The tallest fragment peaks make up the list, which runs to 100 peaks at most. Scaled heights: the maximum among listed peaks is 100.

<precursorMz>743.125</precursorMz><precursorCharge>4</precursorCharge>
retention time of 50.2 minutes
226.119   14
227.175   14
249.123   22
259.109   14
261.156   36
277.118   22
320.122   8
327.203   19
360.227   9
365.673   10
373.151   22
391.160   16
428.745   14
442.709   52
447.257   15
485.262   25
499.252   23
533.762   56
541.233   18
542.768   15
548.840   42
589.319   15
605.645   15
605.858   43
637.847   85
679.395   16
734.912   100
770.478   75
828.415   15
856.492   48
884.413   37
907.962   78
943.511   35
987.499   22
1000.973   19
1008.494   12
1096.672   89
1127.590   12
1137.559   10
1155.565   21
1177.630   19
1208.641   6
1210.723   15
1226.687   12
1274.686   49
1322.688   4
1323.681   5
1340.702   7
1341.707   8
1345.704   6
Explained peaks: 365.673 b9++ | 373.151 internal-EGW | 428.745 y8++ | 442.709 b11++ | 499.252 b12++ | 533.762 b13-H2O++ | 542.768 b13++ | 589.319 y11++ | 605.645 y17+++ | 637.847 y12++ | 856.492 y8 | 884.413 b11 | 907.962 y17++ | 1137.559 b14-H2O | 1155.565 b14 | 1177.630 y11 | 1274.686 y12
Peptide call: VHGHGGAGGPGLSAPEGWAPPHSPPSVLSTR
Est. probability: 90%
Competing matches: none
Formula: C131H197N41O39
Theoretical neutral mass: 2968.4692 Da
Matched intensity: 42%
Bond coverage: 8 of 30
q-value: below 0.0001
Source protein: Zinc finger protein 513 (Znf513, Q6PD29)
Protein's organism: Mus musculus
Neutral mass: 2968.471 Da
Order taken from the database: V1-G9, P10-G11, P15-A19, P21-S23, P24-R31
Another precursor seems to contribute: EFNPTKPLLSVNK, 2+, precursor 743.92. Ions: 261.156 y2 | 277.118 b2 | 360.227 y3 | 391.160 b3 | 447.257 y4 | 770.478 y7 | 1096.672 y10 | 1210.723 y11

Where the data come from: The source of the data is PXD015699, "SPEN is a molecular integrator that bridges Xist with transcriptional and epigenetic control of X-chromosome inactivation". The origin of the sample is Mus musculus. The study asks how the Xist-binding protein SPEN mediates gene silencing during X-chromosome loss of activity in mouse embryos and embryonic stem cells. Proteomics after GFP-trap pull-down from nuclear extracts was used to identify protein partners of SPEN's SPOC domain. Conditions of this sample: material: nuclear extract; extract: GFP-trap immunoprecipitate. Digestion of the proteins employed trypsin. Which instrument and fragmentation? Q Exactive HF-X and HCD.